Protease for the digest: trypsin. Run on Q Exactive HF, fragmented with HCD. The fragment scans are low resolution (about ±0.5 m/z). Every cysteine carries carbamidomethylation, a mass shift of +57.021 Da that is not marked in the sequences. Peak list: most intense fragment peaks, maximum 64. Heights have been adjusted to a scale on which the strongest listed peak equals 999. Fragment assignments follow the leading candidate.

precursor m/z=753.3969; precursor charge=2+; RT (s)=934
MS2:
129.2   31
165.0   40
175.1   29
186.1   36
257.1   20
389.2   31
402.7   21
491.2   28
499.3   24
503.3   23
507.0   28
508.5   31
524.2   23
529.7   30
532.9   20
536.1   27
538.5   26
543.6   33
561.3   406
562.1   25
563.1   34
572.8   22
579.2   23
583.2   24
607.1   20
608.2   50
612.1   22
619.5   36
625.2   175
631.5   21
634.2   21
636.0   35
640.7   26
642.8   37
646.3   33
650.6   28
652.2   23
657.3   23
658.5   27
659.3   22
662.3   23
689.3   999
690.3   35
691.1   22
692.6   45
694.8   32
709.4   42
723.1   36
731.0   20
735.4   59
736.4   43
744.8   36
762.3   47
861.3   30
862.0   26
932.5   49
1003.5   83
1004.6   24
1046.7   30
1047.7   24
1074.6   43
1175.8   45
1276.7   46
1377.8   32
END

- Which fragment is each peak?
  y1 at 175.1 | y15^2 at 689.3 | y8 at 762.3 | y10 at 932.5 | y11 or b11 at 1003.5 | y12 at 1074.6 | y14 at 1276.7 | y15 at 1377.8

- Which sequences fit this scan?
  KTTTAAAVASTGPSSR (secure)

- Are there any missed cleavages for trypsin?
  missed=1; after K1.

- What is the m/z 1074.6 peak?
  The identity of the m/z 1074.6 peak is y12: the last 12 residues (AAAVASTGPSSR), charge 1+.

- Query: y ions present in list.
  y1, y8, y10, y12, y14 and y15.

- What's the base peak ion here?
  mz=689.3; ion=y15^2; description=the last 15 residues (TTTAAAVASTGPSSR), charge 2+